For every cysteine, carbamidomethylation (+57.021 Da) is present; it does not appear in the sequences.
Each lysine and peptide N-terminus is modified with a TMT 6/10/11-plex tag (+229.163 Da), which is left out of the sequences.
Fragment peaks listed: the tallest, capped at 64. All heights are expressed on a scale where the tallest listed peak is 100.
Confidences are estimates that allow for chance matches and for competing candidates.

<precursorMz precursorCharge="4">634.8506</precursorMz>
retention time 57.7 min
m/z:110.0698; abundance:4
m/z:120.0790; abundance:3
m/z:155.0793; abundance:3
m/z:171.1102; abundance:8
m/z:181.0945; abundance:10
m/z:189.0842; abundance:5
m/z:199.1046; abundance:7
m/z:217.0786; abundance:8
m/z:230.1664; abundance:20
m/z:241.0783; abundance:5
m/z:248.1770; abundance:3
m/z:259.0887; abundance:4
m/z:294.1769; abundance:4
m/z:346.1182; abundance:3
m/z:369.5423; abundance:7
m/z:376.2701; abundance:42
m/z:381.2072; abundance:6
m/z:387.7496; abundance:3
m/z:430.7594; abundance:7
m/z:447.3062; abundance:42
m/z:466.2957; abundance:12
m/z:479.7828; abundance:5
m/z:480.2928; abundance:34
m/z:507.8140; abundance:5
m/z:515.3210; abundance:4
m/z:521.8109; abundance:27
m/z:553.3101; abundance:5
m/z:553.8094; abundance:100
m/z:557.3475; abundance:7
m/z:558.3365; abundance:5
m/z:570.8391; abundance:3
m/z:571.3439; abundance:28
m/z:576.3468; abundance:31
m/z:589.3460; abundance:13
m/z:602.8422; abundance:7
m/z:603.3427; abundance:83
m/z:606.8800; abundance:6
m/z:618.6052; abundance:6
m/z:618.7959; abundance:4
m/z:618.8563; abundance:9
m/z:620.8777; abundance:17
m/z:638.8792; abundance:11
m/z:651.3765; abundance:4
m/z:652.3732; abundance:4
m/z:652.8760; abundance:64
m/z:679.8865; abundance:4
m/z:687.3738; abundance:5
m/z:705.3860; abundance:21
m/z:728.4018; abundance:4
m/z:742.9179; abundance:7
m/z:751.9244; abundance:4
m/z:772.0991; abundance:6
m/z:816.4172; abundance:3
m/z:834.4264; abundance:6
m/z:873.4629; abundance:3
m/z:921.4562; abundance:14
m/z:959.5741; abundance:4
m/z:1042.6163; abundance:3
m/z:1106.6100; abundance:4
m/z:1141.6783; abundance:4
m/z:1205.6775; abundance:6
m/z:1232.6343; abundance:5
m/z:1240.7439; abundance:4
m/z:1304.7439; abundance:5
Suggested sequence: KGESVM(ox)VVPTLSEEEAK
Chance of being right: 0.99
Modifications: oxidation on M6
Precursor mass error: -13.4 ppm
Protein's organism: Mus musculus
Peak labels: 376.2701 -> y1, 447.3062 -> y2, 576.3468 -> y3, 705.3860 -> y4, 834.4264 -> y5, 921.4562 -> y6, 1232.6343 -> y9, 430.7594 -> b4^2, 959.5741 -> b5, 480.2928 -> b5^2, 1106.6100 -> b6, 553.8094 -> b6^2, 1205.6775 -> b7, 603.3427 -> b7^2, 1304.7439 -> b8, 652.8760 -> b8^2, 751.9244 -> b10^2, 558.3365 -> y3-H2O, 687.3738 -> y4-H2O, 816.4172 -> y5-H2O, 1042.6163 -> b6-CH4SO, 1141.6783 -> b7-CH4SO, 1240.7439 -> b8-CH4SO, 742.9179 -> b10-H2O^2, 171.1102 -> int(PT-CO), 181.0945 -> int(PT-H2O), 189.0842 -> int(ES-CO), 199.1046 -> int(PT), 217.0786 -> int(ES), 241.0783 -> int(EE-H2O), 259.0887 -> int(EE), 346.1182 -> int(SEE), 230.1664 -> whole tag

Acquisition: Taxon: Mus musculus. The study tests whether sitagliptin, an antidiabetic drug, reduces L-dopa-induced dyskinesia in a mouse model of Parkinson's disease made by unilateral 6-OHDA lesion. Lesioned mice received L-dopa with vehicle or with sitagliptin for 11 days, and striatal proteomes were compared by TMT 11-plex labelling with high-pH fractionation. Sample conditions: run type: fraction series; material: striatum; mixed conditions: vehicle + L-dopa and sitagliptin + L-dopa; fraction: fraction 01. The protease used was trypsin. Fragmentation: HCD; instrument: Orbitrap Exploris 240.